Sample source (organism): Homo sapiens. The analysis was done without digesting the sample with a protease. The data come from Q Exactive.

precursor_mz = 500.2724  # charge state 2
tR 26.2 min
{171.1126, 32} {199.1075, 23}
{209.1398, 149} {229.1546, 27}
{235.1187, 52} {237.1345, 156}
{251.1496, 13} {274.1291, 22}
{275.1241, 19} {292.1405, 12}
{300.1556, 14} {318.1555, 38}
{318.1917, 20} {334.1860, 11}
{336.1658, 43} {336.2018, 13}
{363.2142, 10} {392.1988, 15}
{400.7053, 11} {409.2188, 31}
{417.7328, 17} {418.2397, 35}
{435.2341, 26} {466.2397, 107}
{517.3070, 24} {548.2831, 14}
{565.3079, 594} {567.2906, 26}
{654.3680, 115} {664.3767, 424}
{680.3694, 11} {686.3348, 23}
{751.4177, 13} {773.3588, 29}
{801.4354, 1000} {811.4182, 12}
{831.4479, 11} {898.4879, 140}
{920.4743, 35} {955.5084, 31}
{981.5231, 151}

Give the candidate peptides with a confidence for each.
  TPHVVGSRF 99%

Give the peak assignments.
171.1126,a2
199.1075,b2
209.1398,int(HV-CO)
235.1187,int(PH)
237.1345,int(HV)
318.1555,b3-H2O
334.1860,int(PHV)
336.1658,b3
336.2018,int(HVV)
409.2188,y3
417.7328,b8++
435.2341,b4
466.2397,y4
548.2831,y5-NH3
565.3079,y5
664.3767,y6
801.4354,y7
898.4879,y8

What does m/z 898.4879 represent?
m/z 898.4879, ion y8, the last 8 residues (PHVVGSRF), charge 1+.

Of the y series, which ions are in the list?
y3, y4, y5, y6, y7 and y8.

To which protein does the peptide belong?
Mitochondrial potassium channel ATP-binding subunit (ABCB8, Q9NUT2), residues 124 to 132.

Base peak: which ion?
At m/z 801.4354: y7, corresponding to the last 7 residues (HVVGSRF), charge 1+.